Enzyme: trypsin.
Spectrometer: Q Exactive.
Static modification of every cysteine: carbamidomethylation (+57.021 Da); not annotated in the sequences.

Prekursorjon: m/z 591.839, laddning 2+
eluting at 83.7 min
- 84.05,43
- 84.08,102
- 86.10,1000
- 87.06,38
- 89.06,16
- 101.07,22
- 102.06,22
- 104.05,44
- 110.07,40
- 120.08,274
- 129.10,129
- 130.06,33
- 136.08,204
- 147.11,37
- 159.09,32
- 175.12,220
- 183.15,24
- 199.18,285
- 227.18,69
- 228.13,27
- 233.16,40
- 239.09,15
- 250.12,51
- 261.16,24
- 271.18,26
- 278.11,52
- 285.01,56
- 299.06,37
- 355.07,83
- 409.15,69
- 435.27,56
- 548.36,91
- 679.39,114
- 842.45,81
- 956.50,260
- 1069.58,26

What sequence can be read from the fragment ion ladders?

A precursor at m/z 591.839 with charge 2+ means a neutral mass of 1181.663 Da.

y series, read from the C-terminus, starting from water plus a proton (19.018):
y1 175.12: +156.10 = R
y3 435.27: +260.15 = a mass that would fit F + L/I
y4 548.36: +113.09 = L/I
y5 679.39: +131.03 = M
y6 842.45: +163.06 = Y
y7 956.50: +114.05 = N
y8 1069.58: +113.08 = L/I
From the final y ion to the full peptide (MH+): 113.09 = L/I

Reading, N- to C-terminus: LLNYML<gap 260.15>R (unresolved stretches are given as masses). Each L may be isoleucine.

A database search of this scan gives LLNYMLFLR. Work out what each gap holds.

260.15 = FL (calculated 260.152)
The whole peptide comes to 1181.663 Da, against 1181.663 measured.

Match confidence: 99%
Interpreted peaks: 86.10: imm. L/I | 87.06: imm. N | 104.05: imm. M | 120.08: imm. F | 136.08: imm. Y | 175.12: y1 | 199.18: a2 | 227.18: b2 | 228.13: internal-LN | 233.16: internal-LF-CO | 250.12: internal-NY-CO | 261.16: internal-LF | 271.18: y2-NH3 | 278.11: internal-NY | 409.15: internal-NYM | 435.27: y3 | 548.36: y4 | 679.39: y5 | 842.45: y6 | 956.50: y7 | 1069.58: y8